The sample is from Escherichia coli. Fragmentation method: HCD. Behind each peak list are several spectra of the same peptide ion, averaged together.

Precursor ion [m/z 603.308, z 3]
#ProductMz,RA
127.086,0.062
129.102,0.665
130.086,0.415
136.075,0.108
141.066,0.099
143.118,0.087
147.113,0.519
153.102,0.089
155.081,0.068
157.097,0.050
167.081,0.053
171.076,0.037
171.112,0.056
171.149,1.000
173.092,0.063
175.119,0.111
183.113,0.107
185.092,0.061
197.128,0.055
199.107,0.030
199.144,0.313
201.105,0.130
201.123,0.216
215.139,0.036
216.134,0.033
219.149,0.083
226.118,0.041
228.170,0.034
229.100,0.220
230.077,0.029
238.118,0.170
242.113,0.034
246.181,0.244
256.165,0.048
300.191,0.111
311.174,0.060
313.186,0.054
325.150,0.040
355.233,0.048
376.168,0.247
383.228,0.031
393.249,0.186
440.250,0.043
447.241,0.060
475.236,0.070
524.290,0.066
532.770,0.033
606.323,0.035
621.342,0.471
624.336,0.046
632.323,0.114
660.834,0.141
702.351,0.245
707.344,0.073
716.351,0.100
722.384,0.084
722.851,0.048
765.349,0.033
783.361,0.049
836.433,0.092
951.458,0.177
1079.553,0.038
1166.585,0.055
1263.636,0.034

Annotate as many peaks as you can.
int GP-CO 127.09 | y1-H2O 129.10 | y1-NH3 130.09 | y1 147.11 | int GP 155.08 | int PS-CO 157.10 | int PS-H2O 167.08 | int TP-CO 171.11 | a2 171.15 | int PS 185.09 | y3(2+) 197.13 | int TP 199.11 | b2 199.14 | int PM-CO 201.11 | int SK 216.13 | y2-H2O 228.17 | int PM 229.10 | int DN 230.08 | int GPS 242.11 | y2 246.18 | y5(2+) 311.17 | int PSK 313.19 | int PMF 376.17 | y3 393.25 | int PMFV 475.24 | y4 524.29 | y5 621.34 | y11(2+) 632.32 | y12(2+) 660.83 | y6 722.38 | y7 836.43 | y8 951.46 | y9 1079.55 | y10 1166.59 | y11 1263.64

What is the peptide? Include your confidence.
VVMT[Carbamidomethyl]GPSKDNTPMFVK [99%]

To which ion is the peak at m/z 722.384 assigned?
The peak at m/z 722.384 is the ion y6, which here means the last 6 residues (TPMFVK), charge 1+.

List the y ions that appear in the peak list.
y1, y2, y3, y4, y5, y6, y7, y8, y9, y10, y11 and y12.

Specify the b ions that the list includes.
b2.

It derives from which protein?
Glyceraldehyde-3-phosphate dehydrogenase A (gapA, P0A9B2), residues 117 to 132.